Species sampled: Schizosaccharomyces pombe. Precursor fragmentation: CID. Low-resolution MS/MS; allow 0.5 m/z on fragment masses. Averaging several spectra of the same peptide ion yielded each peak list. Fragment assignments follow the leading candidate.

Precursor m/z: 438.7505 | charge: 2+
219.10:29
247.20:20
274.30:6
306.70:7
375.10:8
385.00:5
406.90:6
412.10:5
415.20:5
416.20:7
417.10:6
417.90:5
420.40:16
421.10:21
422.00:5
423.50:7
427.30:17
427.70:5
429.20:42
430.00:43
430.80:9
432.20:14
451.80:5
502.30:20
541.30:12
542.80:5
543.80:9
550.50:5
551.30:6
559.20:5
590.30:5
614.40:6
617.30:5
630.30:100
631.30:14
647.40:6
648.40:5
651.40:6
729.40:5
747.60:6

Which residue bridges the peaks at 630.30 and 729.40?
Gap: 99.10 | Match: valine (V) | Residue mass: 99.07

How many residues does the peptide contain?
Number of residues: 7.

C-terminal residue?
That is arginine (R).

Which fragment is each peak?
y(2) 274.30, y(4) 502.30, y(5) 630.30, y(6) 729.40, b(2) 247.20, b(3) 375.10, a(2) 219.10, precursor-H2O++ 430.00, y(5) iso1 631.30

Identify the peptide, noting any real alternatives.
FVQDIVR
Conf.: good

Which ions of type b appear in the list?
b2 and b3.

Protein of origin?
Pumilio domain-containing protein P35G2.14 (SPBP35G2.14, Q9P789), residues 957 to 963.

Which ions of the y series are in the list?
y2, y4, y5 and y6.